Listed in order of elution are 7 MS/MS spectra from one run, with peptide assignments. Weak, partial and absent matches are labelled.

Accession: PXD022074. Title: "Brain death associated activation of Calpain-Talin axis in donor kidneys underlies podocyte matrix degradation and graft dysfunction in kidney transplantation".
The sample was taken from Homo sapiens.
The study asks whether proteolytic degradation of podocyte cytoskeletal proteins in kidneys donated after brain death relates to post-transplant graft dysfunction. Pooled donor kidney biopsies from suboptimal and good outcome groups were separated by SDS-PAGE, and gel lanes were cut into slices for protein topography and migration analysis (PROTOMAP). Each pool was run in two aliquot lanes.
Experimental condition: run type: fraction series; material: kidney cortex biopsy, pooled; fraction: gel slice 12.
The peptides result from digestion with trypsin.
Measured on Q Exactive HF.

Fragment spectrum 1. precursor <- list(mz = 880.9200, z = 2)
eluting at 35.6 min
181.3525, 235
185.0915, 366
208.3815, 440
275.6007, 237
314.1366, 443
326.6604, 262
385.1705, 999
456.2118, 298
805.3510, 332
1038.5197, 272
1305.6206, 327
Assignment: [Delta:H(2)C(2)]-SAEAAAEATKNMEAGAGR
Certainty: possible, 40%
Annotation:
- b4, 385.1705
- b3, 314.1366
- b2, 185.0915
- y8, 805.3510
- y13, 1305.6206
- b5, 456.2118

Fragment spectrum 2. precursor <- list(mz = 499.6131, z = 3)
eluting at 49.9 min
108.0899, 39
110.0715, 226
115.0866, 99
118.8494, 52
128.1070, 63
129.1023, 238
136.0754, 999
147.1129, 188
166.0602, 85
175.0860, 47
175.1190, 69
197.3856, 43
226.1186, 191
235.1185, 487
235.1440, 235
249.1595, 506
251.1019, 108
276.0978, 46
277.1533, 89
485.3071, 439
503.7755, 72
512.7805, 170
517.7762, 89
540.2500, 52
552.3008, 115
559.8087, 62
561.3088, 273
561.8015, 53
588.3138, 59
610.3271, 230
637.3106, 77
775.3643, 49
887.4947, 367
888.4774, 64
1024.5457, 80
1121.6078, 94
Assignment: LYVPHSLW[Oxidation]PQIK
Certainty: likely, 70%
Annotation:
- Imm-Y, 136.0754
- a2, 249.1595
- internal-PH, 235.1185
- y4, 485.3071
- y7, 887.4947
- y9 2+, 561.3088
- y1-H2O, 129.1023
- b5, 610.3271
- Imm-H, 110.0715
- internal-PQ, 226.1186
- y1, 147.1129
- y8 2+, 512.7805
- y9-H2O 2+, 552.3008
- y9, 1121.6078
- b2, 277.1533
- y8, 1024.5457
- internal-PHSLW[Oxidation], 637.3106
- y8-H2O 2+, 503.7755

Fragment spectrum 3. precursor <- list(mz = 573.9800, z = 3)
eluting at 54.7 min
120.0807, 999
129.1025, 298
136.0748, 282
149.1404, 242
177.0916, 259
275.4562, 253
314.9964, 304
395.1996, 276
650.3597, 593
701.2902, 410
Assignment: KKMSNALAIQVDSEGK via the M+1 peak
Certainty: unlikely, 30%
Annotation:
- b12 2+, 650.3597
- b2 2+, 129.1025

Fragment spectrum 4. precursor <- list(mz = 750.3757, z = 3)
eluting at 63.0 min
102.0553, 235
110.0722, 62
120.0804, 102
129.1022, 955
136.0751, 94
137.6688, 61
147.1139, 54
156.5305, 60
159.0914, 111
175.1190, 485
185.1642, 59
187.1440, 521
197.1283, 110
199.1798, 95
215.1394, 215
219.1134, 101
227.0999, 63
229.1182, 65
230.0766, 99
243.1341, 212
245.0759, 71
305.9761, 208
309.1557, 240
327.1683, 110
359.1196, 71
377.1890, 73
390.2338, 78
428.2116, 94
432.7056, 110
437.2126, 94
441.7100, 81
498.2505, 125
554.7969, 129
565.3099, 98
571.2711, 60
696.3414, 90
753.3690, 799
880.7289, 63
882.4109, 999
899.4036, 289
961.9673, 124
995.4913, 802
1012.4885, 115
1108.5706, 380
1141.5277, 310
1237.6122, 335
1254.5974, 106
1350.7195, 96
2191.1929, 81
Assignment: [Delta:H(2)C(2)]-DGKTLNDELEIIEGMKFDR
Certainty: likely, 75%
Annotation:
- y7, 882.4109
- y8, 995.4913
- y6, 753.3690
- internal-TL-CO, 187.1440
- y1, 175.1190
- y9, 1108.5706
- y10, 1237.6122
- b10, 1141.5277
- b8, 899.4036
- b3-H2O, 309.1557
- Imm-E, 102.0553
- internal-TL, 215.1394
- internal-EL, 243.1341
- y9 2+, 554.7969
- y8 2+, 498.2505
- y16 2+, 961.9673
- b9, 1012.4885
- internal-TL-H2O, 197.1283
- b3, 327.1683
- y7-H2O 2+, 432.7056
- b11, 1254.5974
- Imm-F, 120.0804
- y3 2+, 219.1134
- internal-ND, 230.0766
- y4, 565.3099
- y11, 1350.7195
- y3, 437.2126
- b4, 428.2116
- y5, 696.3414
- y7 2+, 441.7100
- y6 2+, 377.1890
- internal-DE, 245.0759
- internal-NDE, 359.1196
- b10 2+, 571.2711

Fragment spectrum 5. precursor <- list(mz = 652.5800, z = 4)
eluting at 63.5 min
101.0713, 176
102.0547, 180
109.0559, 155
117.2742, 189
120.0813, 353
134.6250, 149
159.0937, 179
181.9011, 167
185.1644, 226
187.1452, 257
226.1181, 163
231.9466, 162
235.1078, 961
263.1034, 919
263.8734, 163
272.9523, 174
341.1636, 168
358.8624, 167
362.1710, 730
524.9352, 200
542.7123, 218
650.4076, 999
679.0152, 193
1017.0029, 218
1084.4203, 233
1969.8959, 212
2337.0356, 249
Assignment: DFVLVPQMSQHMEDWIPHLKR via the M+1 peak
Certainty: possible, 60%
Annotation:
- y5, 650.4076
- a2, 235.1078
- b2, 263.1034
- b3, 362.1710
- Imm-F, 120.0813
- y16 2+, 1017.0029
- Imm-E, 102.0547
- Imm-W, 159.0937
- Imm-Q, 101.0713
- internal-PQ, 226.1181

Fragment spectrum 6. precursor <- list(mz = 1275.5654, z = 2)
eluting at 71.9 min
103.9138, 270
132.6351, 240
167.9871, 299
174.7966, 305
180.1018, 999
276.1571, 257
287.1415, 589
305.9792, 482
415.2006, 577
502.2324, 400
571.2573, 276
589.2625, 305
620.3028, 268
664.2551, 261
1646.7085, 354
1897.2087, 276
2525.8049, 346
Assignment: [Delta:H(2)C(2)]-IM[Oxidation]QSSSEVGYDAMAGDFVNMVEK
Certainty: possible, 40%
Annotation:
- b2, 287.1415
- b3, 415.2006
- b4, 502.2324
- y15, 1646.7085
- b5, 589.2625
- b5-H2O, 571.2573
- y5, 620.3028
- y2, 276.1571

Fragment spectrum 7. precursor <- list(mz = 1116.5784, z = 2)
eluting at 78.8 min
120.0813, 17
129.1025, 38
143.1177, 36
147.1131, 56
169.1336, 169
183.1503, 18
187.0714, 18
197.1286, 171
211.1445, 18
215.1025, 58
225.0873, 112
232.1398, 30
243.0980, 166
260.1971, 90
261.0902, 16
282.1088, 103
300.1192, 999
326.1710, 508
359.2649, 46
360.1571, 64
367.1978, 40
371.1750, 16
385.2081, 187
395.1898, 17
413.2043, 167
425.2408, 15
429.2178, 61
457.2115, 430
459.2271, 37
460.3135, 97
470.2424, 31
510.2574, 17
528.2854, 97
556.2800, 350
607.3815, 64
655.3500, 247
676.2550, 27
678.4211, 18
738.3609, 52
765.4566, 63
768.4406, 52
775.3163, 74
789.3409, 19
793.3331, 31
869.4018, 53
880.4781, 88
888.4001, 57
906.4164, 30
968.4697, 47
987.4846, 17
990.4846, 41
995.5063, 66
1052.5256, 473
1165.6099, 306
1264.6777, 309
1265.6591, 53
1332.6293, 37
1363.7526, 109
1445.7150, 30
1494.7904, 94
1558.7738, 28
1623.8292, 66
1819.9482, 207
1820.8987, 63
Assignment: [Acetyl]-AEGIPVEMVVIGDDSAFTVLK
Certainty: probable, 85%
Modified residues: acetylation on the N-terminus | Backbone bonds with an ion: 19 of 20 | Order not shown by the fragments: A1-E2
Annotation:
- b3, 300.1192
- internal-PVE, 326.1710
- y10, 1052.5256
- internal-PVEM, 457.2115
- internal-PVEMV, 556.2800
- y12, 1264.6777
- y11, 1165.6099
- internal-PVEMVV, 655.3500
- y17, 1819.9482
- a4, 385.2081
- internal-PV, 197.1286
- internal-PV-CO, 169.1336
- b4, 413.2043
- b2, 243.0980
- b2-H2O, 225.0873
- y13, 1363.7526
- b3-H2O, 282.1088
- y4, 460.3135
- y14, 1494.7904
- y2, 260.1971
- y8, 880.4781
- y9, 995.5063
- y15, 1623.8292
- internal-VEM, 360.1571
- y5, 607.3815
- y7, 765.4566
- a2, 215.1025
- y1, 147.1131
- b8, 869.4018
- b7, 738.3609
- b9, 968.4697
- y3, 359.2649
- y1-H2O, 129.1025
- internal-VEMV, 459.2271
- y6, 678.4211
- internal-IP-CO, 183.1503
- internal-IP, 211.1445
- internal-EG, 187.0714
- b4-H2O, 395.1898
- b5, 510.2574
- Imm-F, 120.0813
- internal-EM, 261.0902